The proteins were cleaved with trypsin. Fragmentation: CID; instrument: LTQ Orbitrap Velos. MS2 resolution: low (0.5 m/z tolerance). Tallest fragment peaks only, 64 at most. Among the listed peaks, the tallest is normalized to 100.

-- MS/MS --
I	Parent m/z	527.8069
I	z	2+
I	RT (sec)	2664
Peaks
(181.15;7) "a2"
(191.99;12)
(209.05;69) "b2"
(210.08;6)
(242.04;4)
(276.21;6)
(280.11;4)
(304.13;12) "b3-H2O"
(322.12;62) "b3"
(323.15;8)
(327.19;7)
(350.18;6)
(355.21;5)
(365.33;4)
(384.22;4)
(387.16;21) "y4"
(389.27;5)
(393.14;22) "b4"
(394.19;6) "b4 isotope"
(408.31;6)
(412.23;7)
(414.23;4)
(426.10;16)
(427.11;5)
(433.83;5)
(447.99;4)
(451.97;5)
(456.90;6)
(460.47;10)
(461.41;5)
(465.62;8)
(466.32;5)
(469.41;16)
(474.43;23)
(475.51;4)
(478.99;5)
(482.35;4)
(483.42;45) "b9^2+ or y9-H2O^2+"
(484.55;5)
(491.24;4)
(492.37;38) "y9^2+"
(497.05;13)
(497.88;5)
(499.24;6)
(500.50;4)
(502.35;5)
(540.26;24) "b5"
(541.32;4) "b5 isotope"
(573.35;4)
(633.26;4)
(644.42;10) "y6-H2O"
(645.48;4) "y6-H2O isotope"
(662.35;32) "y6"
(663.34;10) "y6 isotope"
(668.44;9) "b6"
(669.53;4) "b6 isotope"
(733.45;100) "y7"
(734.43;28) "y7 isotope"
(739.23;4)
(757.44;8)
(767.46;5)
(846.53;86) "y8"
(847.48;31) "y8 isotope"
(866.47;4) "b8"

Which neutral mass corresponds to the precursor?
In daltons, 1053.599, from (m/z − 1.00728) × 2.

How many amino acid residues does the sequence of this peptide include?
10 residues.

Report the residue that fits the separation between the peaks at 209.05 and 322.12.
The peaks are 113.07 apart, matching leucine or isoleucine (L/I) with residue mass 113.08.

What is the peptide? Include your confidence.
{"AHIAFKPTVA": 0.99}

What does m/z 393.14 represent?
At m/z 393.14 the ion is b4, which denotes the first 4 residues (AHIA), charge 1+.

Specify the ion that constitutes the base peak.
m/z 733.45 corresponds to y7, i.e. the last 7 residues (AFKPTVA), charge 1+.

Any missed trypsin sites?
No site was missed.

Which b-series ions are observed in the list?
b2, b3, b4, b5, b6 and b8.